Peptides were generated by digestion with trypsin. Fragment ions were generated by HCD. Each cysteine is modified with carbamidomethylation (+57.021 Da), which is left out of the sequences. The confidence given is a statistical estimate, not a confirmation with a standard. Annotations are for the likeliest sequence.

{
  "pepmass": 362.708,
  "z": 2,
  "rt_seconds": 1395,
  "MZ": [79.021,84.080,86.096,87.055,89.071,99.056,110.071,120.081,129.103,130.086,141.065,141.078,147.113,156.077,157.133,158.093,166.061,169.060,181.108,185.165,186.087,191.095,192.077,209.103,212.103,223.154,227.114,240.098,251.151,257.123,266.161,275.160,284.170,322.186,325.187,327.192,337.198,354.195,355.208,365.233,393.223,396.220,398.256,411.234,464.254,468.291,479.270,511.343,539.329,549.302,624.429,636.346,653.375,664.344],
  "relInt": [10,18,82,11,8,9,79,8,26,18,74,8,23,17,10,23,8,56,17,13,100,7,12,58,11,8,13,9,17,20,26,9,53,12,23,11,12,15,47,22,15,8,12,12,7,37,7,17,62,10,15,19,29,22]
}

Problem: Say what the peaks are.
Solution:
| m/z | ion |
|---|---|
| 84.080 | K-NH3 immonium |
| 86.096 | L/I immonium |
| 87.055 | N immonium |
| 110.071 | H immonium |
| 129.103 | y1-H2O |
| 130.086 | y1-NH3 |
| 147.113 | y1 |
| 158.093 | a2 |
| 169.060 | b2-NH3 |
| 181.108 | internal AH-CO |
| 186.087 | b2 |
| 209.103 | internal AH |
| 240.098 | b3-NH3 |
| 257.123 | b3 |
| 266.161 | y2-H2O |
| 284.170 | y2 |
| 322.186 | internal LAH |
| 327.192 | y6++ |
| 337.198 | y3-H2O |
| 354.195 | p-NH3++ |
| 355.208 | y3 |
| 393.223 | internal ALAH |
| 468.291 | y4 |
| 539.329 | y5 |
| 636.346 | y6-NH3 |
| 653.375 | y6 |

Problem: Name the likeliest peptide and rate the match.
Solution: ANALAHK (confidence 99%)

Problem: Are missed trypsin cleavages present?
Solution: Missed cleavages: none.

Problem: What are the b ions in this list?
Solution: b2 and b3.